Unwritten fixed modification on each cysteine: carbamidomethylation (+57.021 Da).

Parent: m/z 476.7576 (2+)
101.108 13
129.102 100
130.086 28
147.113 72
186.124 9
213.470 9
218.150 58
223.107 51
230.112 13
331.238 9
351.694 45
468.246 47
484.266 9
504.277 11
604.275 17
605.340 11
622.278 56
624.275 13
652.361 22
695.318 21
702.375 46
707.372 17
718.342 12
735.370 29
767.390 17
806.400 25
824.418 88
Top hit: KGDSSFIAK
ID confidence: 0.99
PTMs: none
Chemical formula: C42H69N11O14
Calculated mass: 951.5025 Da
Cleavages seen: 6 of 8
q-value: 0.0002
Protein's organism: Saccharomyces cerevisiae
Stretches of unproven order: S4-F6
Fragment assignments:
* 147.113 = y1 +K
* 218.150 = y2 +A
* 331.238 = y3 +I
* 652.361 = y6 +SSF
* 767.390 = y7 +D
* 824.418 = y8 +G
* 186.124 = b2 +KG
* 622.278 = b6
* 735.370 = b7 +I
* 806.400 = b8 +A
* 129.102 = y1-H2O
* 130.086 = y1-NH3
* 604.275 = b6-H2O
* 718.342 = b7-NH3
* 101.108 = a1
* 707.372 = a7
* 468.246 = p-NH3²⁺

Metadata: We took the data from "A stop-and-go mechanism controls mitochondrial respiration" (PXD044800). Sample source (organism): Saccharomyces cerevisiae. Sample conditions: material: mitochondria. Protein cleavage by trypsin. MS/MS acquired on Orbitrap Exploris 480.